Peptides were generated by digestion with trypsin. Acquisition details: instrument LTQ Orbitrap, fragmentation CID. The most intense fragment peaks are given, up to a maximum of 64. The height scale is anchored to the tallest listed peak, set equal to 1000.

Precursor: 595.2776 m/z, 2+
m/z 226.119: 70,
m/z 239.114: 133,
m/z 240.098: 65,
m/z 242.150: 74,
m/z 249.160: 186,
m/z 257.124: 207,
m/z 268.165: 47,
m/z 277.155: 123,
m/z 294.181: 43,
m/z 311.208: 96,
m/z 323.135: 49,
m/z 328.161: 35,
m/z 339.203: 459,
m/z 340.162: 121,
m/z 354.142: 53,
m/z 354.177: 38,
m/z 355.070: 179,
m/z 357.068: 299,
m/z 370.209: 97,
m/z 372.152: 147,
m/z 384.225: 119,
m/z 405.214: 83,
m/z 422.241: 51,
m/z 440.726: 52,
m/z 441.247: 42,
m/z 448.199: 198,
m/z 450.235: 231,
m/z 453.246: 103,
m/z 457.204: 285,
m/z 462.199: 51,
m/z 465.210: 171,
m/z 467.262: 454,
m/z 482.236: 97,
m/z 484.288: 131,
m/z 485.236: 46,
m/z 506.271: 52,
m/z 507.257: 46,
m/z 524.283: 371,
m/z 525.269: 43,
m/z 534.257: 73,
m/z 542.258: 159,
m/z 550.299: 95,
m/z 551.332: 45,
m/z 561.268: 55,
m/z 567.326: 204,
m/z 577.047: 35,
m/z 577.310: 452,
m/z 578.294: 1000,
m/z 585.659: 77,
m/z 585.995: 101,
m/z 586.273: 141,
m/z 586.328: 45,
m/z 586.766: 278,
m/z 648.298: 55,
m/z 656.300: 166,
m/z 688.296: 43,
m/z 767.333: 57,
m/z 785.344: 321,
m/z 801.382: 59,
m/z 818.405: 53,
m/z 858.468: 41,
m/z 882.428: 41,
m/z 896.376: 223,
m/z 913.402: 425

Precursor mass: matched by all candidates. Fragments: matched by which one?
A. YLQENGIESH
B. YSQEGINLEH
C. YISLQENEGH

The answer is A, YLQENGIESH. Number of matched b and y ions: 12 for A, 0 for B and 3 for C.

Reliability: very high, 99%
Ions assigned: 372.152 is y(3), 485.236 is y(4), 542.258 is y(5), 656.300 is y(6), 785.344 is y(7), 913.402 is y(8), 457.204 is y(8)^2, 277.155 is b(2), 405.214 is b(3), 534.257 is b(4), 648.298 is b(5), 818.405 is b(7), 354.142 is y(3)-H2O, 767.333 is y(7)-H2O, 896.376 is y(8)-NH3, 448.199 is y(8)-H2O^2, 688.296 is b(6)-NH3, 801.382 is b(7)-NH3, 249.160 is a(2), 586.273 is p-H2O^2, 586.766 is p-NH3^2